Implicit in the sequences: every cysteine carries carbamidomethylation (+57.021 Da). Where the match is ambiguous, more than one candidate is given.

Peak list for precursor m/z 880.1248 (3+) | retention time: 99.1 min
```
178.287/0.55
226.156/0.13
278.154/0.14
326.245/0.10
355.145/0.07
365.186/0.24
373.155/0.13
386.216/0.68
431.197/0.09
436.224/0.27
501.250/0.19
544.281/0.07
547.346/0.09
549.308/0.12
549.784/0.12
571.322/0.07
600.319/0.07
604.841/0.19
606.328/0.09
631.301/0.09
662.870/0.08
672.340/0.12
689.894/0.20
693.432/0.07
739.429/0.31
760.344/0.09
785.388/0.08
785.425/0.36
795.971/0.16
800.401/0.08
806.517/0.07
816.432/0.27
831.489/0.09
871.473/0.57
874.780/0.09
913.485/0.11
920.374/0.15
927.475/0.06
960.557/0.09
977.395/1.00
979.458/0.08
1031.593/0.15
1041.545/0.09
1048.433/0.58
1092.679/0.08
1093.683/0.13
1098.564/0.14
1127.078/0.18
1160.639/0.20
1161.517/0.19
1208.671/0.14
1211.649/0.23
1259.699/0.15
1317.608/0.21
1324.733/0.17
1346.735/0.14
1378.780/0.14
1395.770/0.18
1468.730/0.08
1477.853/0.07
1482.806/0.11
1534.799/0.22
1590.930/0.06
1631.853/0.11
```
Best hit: MVAELQLPINVIGVLAGCENMPGGR [0.99]
Mass error: +3.2 ppm
Matched intensity: 36%
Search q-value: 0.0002
Protein: Cytosol aminopeptidase (pepA, P68768)
Residues: 306-330
Organism: Escherichia coli
Order taken from the database: M1-E4, P8-V11, N20-M21, P22-R25
Assignments: 977.395 (y9); 386.216 (y4); 1048.433 (y10); 785.425 (b7); 1317.608 (y13); 1161.517 (y11); 920.374 (y8); 1208.671 (b11); 1378.780 (b13); 672.340 (b6); 431.197 (b4); 631.301 (y6); 760.344 (y7); 1477.853 (b14); 544.281 (b5); 1590.930 (b15); 927.475 (y18^2)

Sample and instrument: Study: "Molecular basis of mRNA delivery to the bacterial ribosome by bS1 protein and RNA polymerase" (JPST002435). The sample analysed here came from Escherichia coli. Experimental condition: fraction: peptide SEC fraction 7. Protease: trypsin. Spectra from Orbitrap Fusion Lumos, fragmentation method HCD.